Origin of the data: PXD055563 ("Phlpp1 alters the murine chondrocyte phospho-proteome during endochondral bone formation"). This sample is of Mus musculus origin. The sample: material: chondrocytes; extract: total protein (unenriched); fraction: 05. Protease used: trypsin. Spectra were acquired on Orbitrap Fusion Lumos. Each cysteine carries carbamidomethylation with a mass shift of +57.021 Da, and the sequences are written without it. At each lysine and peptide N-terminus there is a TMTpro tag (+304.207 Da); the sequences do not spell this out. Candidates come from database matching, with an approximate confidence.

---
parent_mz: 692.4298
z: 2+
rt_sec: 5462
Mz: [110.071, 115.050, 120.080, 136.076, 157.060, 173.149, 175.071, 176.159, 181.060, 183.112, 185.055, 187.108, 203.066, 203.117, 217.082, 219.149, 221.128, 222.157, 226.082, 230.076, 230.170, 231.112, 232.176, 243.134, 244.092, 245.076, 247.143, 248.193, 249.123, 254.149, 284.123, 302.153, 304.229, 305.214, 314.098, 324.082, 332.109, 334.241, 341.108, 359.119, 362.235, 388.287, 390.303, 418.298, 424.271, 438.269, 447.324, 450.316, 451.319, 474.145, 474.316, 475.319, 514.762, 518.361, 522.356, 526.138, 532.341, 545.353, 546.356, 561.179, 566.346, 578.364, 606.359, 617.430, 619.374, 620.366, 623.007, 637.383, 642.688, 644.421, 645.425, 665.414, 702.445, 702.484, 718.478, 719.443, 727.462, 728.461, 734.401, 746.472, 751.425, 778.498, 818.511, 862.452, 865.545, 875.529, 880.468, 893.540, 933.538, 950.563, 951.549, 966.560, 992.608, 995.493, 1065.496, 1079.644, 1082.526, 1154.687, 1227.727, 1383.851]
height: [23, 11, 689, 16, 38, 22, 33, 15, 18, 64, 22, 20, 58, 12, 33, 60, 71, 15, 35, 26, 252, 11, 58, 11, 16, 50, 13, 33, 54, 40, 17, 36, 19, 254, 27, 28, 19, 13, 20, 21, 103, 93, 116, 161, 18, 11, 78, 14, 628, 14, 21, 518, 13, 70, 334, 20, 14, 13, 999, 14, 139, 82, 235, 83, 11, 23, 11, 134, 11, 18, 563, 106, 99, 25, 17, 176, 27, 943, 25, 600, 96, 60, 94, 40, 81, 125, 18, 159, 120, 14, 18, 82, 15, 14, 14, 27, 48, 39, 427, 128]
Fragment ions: y1 (451.319) | y2 (566.346) | y3 (665.414) | y4 (778.498) | y6 (966.560) | b1 (418.298) | b2 (475.319) | b3 (606.359) | b4 (719.443) | b5 (818.511) | b6 (933.538) | a1 (390.303) | a2 (447.324) | a3 (578.364) | parent (1383.851) | int(GMI) (302.153) | whole tag (305.214)
First choice: LGMIVDK
Certainty: high, 99%
Chemical formula: C50[13C]14H112N10[15N]4O16S
Calculated mass: 1382.8453 Da
Error: -0.1 ppm
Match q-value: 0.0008
Protein: Calumenin (Calu, Q6XLQ8)
Species: Mus musculus
Order not shown by the fragments: none
Apparently also in the isolation window: GLAVTFVSDENDAK, charge 3, m/z 692.05; its peaks: y2 (522.356) | b3 (546.356) | y3 (637.383) | b4 (645.425) | b5 (746.472) | y4 (751.425) | y5 (880.468) | b6 (893.540) | b7 (992.608) | y6 (995.493) | b8 (1079.644) | y7 (1082.526)